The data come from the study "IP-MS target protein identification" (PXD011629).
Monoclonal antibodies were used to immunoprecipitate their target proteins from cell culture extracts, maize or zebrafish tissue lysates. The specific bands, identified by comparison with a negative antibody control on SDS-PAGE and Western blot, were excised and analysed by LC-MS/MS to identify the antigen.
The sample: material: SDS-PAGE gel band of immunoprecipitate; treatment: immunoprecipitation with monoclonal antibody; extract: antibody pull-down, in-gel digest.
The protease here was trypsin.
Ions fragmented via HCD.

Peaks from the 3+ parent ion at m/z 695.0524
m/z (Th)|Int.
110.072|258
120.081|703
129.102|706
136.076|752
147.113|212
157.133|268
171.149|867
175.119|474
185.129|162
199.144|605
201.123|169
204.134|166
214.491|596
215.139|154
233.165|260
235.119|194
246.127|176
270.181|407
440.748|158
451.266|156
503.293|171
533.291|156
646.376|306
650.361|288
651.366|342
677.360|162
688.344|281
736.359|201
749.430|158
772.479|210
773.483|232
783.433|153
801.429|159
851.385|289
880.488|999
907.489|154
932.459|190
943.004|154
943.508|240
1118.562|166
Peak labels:
mz,ion
147.113,y1
204.134,y2
533.291,y5
646.376,y6
783.433,y7
880.488,y8
440.748,y8^2
907.489,y16^2
943.004,y17^2
199.144,b2
270.181,b3
943.508,b9
129.102,y1-H2O
171.149,a2
157.133,int AL-CO
185.129,int AL
201.123,int SL
235.119,int PH
677.360,int PHLESL
110.072,imm(H)
120.081,imm(F)
Top candidate: VVALESDKTFIPHLESLGK
Estimated confidence: firm
Alternative assignments: n/a
Chemical formula: C95H155N23O29 | Precursor mass error: -0.4 ppm | Intensity explained: 58% | Backbone bonds with an ion: 9 of 18 | Organism: Homo sapiens | Neutral mass: 2082.135 Da